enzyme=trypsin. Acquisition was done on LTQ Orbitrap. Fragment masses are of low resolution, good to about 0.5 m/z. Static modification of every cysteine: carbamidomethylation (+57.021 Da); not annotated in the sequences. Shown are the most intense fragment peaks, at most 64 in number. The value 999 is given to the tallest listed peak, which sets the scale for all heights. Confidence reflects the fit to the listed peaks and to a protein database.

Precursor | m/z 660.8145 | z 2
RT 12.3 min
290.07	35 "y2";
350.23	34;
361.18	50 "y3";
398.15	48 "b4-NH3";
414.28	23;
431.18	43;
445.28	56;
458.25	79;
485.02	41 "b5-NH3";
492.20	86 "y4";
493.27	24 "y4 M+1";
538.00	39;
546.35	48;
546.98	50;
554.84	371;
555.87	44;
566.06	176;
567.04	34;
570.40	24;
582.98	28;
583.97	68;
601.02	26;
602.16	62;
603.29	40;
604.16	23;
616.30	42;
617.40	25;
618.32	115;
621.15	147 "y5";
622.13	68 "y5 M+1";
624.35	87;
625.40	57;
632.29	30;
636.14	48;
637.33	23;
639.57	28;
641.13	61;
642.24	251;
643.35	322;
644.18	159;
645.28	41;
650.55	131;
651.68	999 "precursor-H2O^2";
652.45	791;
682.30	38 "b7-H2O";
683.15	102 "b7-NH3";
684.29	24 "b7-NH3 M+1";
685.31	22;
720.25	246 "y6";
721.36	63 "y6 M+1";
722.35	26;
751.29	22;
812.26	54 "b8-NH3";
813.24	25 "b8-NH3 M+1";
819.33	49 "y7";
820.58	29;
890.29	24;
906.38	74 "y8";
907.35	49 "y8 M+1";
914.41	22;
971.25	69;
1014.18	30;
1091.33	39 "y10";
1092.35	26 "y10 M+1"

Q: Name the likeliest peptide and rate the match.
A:
1. QTGQSVVEMADR | 99%

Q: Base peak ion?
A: Peak at m/z 651.68, assigned precursor-H2O^2: the whole peptide after loss of water.

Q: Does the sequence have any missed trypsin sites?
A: None.

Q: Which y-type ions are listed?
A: y2, y3, y4, y5, y6, y7, y8 and y10.